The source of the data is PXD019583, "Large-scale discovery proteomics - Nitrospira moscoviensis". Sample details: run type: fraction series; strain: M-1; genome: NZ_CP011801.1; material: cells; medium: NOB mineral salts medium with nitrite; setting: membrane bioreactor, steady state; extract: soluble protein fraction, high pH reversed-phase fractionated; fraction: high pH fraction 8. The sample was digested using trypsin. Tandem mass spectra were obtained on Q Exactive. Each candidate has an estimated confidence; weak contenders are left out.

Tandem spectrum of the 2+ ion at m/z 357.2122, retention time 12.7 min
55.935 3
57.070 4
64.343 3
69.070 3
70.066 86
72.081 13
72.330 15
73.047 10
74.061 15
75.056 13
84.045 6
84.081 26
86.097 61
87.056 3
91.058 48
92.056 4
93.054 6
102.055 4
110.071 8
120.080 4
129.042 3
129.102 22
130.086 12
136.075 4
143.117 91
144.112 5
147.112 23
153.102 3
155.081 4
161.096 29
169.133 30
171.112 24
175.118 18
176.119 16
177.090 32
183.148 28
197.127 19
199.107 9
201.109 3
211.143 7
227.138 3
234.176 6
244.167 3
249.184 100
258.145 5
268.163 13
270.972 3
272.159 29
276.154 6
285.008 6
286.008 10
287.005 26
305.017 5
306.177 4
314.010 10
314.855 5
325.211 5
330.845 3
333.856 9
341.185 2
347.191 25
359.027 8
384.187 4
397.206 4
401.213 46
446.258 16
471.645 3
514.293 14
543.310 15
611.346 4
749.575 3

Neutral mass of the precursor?
712.410 Da, the result of (m/z minus 1.00728) times 2.

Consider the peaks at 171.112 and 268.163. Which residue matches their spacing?
Spacing 97.051 -> proline (P), residue mass 97.053.

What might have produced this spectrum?
GIPVAEK (0.98)

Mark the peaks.
| m/z | ion |
|---|---|
| 70.066 | imm(P) |
| 72.081 | imm(V) |
| 84.045 | imm(E-H2O) |
| 84.081 | imm(K-NH3) |
| 86.097 | imm(L/I) |
| 102.055 | imm(E) |
| 129.102 | y1-H2O |
| 130.086 | y1-NH3 |
| 143.117 | a2 |
| 147.112 | y1 |
| 153.102 | b2-H2O |
| 171.112 | b2 |
| 258.145 | y2-H2O |
| 268.163 | b3 |
| 272.159 | y5^2 |
| 276.154 | y2 |
| 347.191 | y3 |
| 397.206 | internal PVAE |
| 446.258 | y4 |
| 543.310 | y5 |

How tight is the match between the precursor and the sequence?
m/z (calc) = 357.2132; error = -2.9 ppm.

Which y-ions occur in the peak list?
y1, y2, y3, y4 and y5.